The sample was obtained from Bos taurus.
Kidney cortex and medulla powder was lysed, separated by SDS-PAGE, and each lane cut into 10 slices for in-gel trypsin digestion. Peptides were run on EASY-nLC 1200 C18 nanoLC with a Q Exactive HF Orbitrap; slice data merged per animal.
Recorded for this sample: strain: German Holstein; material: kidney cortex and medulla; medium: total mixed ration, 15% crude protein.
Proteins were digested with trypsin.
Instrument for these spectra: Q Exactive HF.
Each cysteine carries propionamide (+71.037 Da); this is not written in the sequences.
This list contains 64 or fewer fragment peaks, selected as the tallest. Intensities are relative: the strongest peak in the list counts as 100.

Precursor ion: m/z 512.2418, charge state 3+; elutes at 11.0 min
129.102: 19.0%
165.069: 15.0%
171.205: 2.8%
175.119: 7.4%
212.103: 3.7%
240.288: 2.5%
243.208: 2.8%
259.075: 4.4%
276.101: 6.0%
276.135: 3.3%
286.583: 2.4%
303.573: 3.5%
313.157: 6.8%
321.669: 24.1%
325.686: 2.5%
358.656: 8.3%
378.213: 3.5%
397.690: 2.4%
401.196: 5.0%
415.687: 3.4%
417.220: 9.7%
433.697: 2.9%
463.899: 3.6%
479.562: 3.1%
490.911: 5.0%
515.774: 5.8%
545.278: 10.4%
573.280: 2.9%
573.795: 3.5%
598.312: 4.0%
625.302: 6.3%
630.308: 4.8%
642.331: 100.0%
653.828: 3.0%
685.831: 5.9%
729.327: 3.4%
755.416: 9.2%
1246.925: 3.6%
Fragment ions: y1+ 175.119; b2-CH4SO+ 212.103; b2-NH3+ 259.075; b2+ 276.101; int M[Oxidation]K 276.135; y5-NH3++ 313.157; y5++ 321.669; y6++ 378.213; y3+ 417.220; p-CH4SO+++ 490.911; y8++ 515.774; y4+ 545.278; y10-CH4SO++ 598.312; y5-NH3+ 625.302; y10++ 630.308; y5+ 642.331; y11-NH3++ 685.831; y6+ 755.416
Shortlist:
1. M[Oxidation]QNDM[Oxidation]KLPQNQR: 0.99
Chemical formula: C60H103N21O22S2 | Precursor mass error: +0.5 ppm | Matched intensity: 70% | Bond coverage: 7 of 11 | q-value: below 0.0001 | Order not shown by the fragments: M1-Q2, N3-D4, M5-K6, N10-Q11